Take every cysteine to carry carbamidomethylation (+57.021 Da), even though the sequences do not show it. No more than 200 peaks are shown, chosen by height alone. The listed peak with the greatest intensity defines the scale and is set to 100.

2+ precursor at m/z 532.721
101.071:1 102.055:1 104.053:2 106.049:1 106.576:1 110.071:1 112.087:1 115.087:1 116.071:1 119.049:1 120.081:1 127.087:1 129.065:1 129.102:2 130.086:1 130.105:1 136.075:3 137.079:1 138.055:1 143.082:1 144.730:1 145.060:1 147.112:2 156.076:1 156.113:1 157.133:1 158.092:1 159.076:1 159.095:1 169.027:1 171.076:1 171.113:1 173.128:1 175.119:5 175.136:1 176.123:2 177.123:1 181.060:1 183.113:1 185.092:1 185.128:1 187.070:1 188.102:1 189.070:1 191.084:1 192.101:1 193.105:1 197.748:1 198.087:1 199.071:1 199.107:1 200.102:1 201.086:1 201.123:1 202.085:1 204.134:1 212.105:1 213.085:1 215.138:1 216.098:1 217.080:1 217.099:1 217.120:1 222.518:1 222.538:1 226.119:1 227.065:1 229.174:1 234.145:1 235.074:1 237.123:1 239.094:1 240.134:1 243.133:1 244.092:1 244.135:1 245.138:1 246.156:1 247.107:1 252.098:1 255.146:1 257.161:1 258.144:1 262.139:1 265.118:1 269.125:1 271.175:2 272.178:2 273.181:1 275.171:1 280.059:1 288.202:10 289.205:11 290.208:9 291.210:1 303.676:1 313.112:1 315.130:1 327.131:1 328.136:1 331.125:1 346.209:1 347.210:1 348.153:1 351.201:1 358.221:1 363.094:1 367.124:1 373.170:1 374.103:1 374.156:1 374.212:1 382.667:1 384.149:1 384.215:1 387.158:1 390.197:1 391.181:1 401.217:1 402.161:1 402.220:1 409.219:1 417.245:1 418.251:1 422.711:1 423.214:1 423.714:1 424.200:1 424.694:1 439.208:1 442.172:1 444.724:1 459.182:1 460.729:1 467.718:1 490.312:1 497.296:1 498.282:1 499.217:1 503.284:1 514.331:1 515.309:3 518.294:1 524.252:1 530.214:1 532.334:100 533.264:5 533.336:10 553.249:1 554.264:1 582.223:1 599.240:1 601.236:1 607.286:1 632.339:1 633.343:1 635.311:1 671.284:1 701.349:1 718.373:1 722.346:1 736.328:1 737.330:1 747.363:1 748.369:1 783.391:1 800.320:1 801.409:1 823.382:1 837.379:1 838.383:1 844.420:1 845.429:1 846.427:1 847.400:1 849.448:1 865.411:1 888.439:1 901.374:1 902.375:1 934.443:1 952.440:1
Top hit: YTEM(+15.99)DYAR 99%
Modifications: oxidation on M4
Formula: C45H65N11O17S
Explained intensity: 8%
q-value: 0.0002
Protein: mRNA turnover protein 4 homolog (MRTO4, Q9UKD2)
Protein positions: 119-126
Residues the ladder does not order: none
Fragment matches: 102.055 imm E; 104.053 imm M; 112.087 imm R-NH3; 136.075 imm Y; 137.079 imm Y 13C; 158.092 y1-NH3; 175.119 y1; 237.123 a2; 246.156 y2; 247.107 b2-H2O; 265.118 b2; 409.219 y3; 524.252 y4; 607.286 y5-CH4SO; 671.284 y5; 736.328 y6-CH4SO; 737.330 y6-CH4SO 13C; 800.320 y6; 837.379 y7-CH4SO; 838.383 y7-CH4SO 13C; 901.374 y7; 902.375 y7 13C

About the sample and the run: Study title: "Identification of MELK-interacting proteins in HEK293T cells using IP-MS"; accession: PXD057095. Species of origin: Homo sapiens. The enzyme used for digestion was trypsin. Acquired on Q Exactive HF with HCD.